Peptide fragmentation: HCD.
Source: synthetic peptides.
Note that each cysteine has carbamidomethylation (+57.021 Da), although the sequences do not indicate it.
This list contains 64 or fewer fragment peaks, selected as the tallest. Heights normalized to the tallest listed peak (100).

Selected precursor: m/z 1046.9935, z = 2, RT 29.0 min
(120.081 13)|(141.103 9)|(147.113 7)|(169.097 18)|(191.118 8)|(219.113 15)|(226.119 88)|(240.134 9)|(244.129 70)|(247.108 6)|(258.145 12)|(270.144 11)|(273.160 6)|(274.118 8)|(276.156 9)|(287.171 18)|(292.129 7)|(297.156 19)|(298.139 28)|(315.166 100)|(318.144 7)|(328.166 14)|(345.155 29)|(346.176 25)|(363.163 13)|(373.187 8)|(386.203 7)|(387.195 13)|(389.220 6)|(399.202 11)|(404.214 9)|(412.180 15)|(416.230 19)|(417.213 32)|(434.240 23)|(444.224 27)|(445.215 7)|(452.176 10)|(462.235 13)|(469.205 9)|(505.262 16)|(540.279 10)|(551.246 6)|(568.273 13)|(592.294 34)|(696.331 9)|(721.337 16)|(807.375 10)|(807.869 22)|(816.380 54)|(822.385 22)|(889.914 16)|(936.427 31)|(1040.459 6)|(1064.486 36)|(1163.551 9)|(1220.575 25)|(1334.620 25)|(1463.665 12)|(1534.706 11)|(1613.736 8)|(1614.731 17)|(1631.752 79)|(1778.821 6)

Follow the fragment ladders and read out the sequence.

The precursor at m/z 1046.9935, charge 2+, has a neutral mass of 2091.972 Da.

y ions, from the C-terminus, starting at water plus a proton (19.018):
y1 147.113: +128.095 = K
y2 276.156: +129.043 = E
y3 404.214: +128.058 = Q
y4 505.262: +101.048 = T
y5 592.294: +87.032 = S
y6 721.337: +129.043 = E
y7 822.385: +101.048 = T
y8 936.427: +114.042 = N
y9 1064.486: +128.059 = Q
y10 1163.551: +99.065 = V
y11 1220.575: +57.024 = G
y12 1334.620: +114.045 = N
y13 1463.665: +129.045 = E
y14 1534.706: +71.041 = A
y15 1631.752: +97.046 = P
y16 1778.821: +147.069 = F
Last y ion to whole peptide (MH+): 314.16 = possibly K + W

Reading the b ions from the N-terminus, with a proton (1.007) as the start:
b? 244.129: +243.122 = possibly D + K, or R + S
b? 315.166: +71.037 = A
b? 462.235: +147.069 = F

Combined: [gap 243.122]AFPAENGVQNTESTQEK. These steps give only the mass of each gap.

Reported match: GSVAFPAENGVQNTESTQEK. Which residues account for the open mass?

GSV weighs 243.122, for the gap of 243.122.
Whole peptide: calculated 2091.971 Da, measured 2091.972.

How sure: 99%
Marked peaks:
315.166,b4
226.119,b3-H2O
1631.752,y15
244.129,b3
816.380,y15 2+
1064.486,y9
592.294,y5
936.427,y8
298.139,internal-PAE
444.224,b5-H2O
1220.575,y11
1334.620,y12
434.240,a5
822.385,y7
807.869,y15-NH3 2+
297.156,b4-H2O
169.097,internal-PA
287.171,a4
1614.731,y15-NH3
505.262,y4
721.337,y6
889.914,y16 2+
219.113,internal-AF
412.180,internal-PAEN
462.235,b5
120.081,F immonium
568.273,internal-PAENGV
1463.665,y13
258.145,y2-H2O
399.202,internal-NGVQ
1534.706,y14
807.375,y15-H2O 2+
141.103,internal-PA-CO
276.156,y2
1163.551,y10
469.205,internal-PAENG
404.214,y3
191.118,internal-AF-CO
1613.736,y15-H2O
147.113,y1
386.203,y3-H2O
1778.821,y16